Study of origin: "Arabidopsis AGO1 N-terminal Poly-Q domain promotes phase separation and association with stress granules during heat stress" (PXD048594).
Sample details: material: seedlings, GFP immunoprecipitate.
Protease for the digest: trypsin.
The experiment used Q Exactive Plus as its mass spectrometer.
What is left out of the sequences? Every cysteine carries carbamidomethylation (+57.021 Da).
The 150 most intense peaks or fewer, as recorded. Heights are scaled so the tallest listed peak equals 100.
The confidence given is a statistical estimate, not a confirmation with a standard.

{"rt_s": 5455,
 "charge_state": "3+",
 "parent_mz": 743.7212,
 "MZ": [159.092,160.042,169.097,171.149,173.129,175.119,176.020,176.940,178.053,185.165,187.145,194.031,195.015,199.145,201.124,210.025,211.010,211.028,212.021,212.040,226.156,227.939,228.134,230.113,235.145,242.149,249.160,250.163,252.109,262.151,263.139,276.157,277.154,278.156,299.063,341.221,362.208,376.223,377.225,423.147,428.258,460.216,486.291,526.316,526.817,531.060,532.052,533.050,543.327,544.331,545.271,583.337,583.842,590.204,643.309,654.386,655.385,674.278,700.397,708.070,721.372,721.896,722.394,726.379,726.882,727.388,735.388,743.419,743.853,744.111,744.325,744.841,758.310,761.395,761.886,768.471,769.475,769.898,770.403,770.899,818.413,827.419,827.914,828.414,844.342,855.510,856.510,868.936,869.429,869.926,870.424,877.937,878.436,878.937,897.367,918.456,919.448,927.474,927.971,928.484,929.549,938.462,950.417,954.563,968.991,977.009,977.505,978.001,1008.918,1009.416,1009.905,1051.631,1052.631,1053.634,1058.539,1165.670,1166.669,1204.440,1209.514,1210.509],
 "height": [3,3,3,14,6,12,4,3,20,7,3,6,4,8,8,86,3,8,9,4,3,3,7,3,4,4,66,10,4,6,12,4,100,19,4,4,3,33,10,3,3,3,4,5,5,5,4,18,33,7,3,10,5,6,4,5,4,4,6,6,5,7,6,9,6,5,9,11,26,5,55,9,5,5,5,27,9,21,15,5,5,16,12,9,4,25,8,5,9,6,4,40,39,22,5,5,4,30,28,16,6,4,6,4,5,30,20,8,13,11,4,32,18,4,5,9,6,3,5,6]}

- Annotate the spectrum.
  171.149: internal VV-CO, 173.129: internal VT-CO, 175.119: y1, 199.145: internal VV, 201.124: internal VT, 226.156: internal PK, 235.145: internal YV-CO, 249.160: a2, 250.163: a2 M+1, 263.139: internal YV, 277.154: b2, 278.156: b2 M+1, 362.208: internal YVV, 376.223: b3, 377.225: b3 M+1, 428.258: y8++, 526.316: y10++, 526.817: y10++ M+1, 543.327: y5, 544.331: y5 M+1, 583.337: y11++, 583.842: y11++ M+1, 654.386: y6-NH3, 655.385: y6-NH3 M+1, 726.379: y14++, 726.882: y14++ M+1, 727.388: y14++ M+2, 761.395: y15-NH3++, 768.471: y7, 769.475: y7 M+1, 769.898: y15++, 770.403: y15++ M+1, 770.899: y15++ M+2, 818.413: y16-H2O++, 827.419: y16++, 827.914: y16++ M+1, 828.414: y16++ M+2, 855.510: y8, 856.510: y8 M+1, 868.936: y17-H2O++, 869.429: y17-NH3++, 869.926: y17-NH3++ M+1, 870.424: y17-NH3++ M+2, 877.937: y17++, 878.436: y17++ M+1, 878.937: y17++ M+2, 918.456: y18-H2O++, 927.474: y18++, 927.971: y18++ M+1, 954.563: y9, 977.009: y19++, 977.505: y19++ M+1, 978.001: y19++ M+2, 1051.631: y10, 1052.631: y10 M+1, 1053.634: y10 M+2, 1058.539: y20++, 1165.670: y11, 1166.669: y11 M+1

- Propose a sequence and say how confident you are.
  {"IYVVTDSGNDNPVSPKPGTLR": "99%"}